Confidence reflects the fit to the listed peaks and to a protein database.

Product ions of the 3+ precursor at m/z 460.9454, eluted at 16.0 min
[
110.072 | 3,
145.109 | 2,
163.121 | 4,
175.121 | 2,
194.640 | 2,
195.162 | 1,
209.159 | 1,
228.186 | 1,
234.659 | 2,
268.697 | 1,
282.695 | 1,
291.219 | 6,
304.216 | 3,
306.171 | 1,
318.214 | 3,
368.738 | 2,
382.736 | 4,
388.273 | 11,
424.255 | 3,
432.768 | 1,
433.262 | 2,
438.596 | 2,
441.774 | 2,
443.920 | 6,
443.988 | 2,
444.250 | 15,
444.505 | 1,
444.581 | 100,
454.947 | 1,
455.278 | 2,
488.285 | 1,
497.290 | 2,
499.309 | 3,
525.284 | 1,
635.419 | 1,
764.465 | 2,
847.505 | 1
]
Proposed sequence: (itraq4)-K(itraq4)FAETQPK(itraq4)
Confidence: 99%
Formula: C55[13C]9H105N14[15N]3O16 | Monoisotopic mass: 1379.8138 Da | Error: +0.4 ppm | Intensity explained: 24% | Backbone bonds with an ion: 7 of 7 | From protein: Elongation factor 1-gamma (EEF1G, P26641) | Residues: 220-227 | Precursor neutral mass: 1379.814 Da | Stretches of unproven order: none
Fragment ions: 145.109 (whole tag), 194.640 (y2(2+)), 209.159 (b1(2+)), 282.695 (b2(2+)), 291.219 (y1), 318.214 (b3(2+)), 382.736 (b4(2+)), 388.273 (y2), 424.255 (b5-H2O(2+)), 433.262 (b5(2+)), 454.947 (precursor-H2O(3+)), 455.278 (precursor-NH3(3+)), 488.285 (b6-H2O(2+)), 497.290 (b6(2+)), 499.309 (y3-NH3), 635.419 (b3), 764.465 (b4), 847.505 (b5-H2O)

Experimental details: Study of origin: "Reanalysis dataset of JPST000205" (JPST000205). Biological source: Homo sapiens. Recorded for this sample: strain: HCT116; material: cells; health: colorectal cancer; itraq mix: metastatic clone (116, 117) vs non-metastatic parent clone (114, 115). Protein cleavage by trypsin. The data come from LTQ Orbitrap Velos.